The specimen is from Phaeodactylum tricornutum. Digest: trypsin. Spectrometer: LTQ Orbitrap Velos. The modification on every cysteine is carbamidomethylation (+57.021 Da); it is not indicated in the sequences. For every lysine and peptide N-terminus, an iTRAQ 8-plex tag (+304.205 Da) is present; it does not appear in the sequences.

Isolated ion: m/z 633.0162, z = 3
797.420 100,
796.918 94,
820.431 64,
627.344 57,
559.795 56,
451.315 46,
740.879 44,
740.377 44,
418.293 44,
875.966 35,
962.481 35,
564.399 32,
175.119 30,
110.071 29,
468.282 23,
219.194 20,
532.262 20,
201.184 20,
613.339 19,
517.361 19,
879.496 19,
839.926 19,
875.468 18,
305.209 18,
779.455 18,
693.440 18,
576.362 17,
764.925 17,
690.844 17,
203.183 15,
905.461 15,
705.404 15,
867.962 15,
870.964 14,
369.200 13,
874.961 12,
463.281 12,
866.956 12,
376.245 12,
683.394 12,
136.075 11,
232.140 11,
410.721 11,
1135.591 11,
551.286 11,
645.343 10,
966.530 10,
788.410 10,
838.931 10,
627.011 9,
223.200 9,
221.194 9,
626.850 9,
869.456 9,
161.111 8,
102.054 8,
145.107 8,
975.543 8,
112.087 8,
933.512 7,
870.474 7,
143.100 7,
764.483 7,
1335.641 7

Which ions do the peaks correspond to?
y1 +R (175.119) | y2 +G (232.140) | y3 +H (369.200) | y4 +Y (532.262) | y5 +L (645.343) | y7 +PY (905.461) | y8 +G (962.481) | y9++ +R (559.795) | y11++ +FD (690.844) | y12++ +V (740.377) | b1 +I (418.293) | b2 +V (517.361) | b4 +FD (779.455) | b5++ +R (468.282) | b8++ +GPY (626.850) | b9++ +L (683.394) | b10++ +Y (764.925) | y9-NH3++ (551.286) | b6-NH3 (975.543) | prec-H2O+++ (627.011) | prec-NH3+++ (627.344) | immonium H (110.071) | immonium R-NH3 (112.087) | immonium Y (136.075) | y12++ isotope (740.879)

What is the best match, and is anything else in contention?
IVFDRGPYLYHGR (confidence 99%)

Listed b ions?
b1, b2, b4, b5, b8, b9 and b10.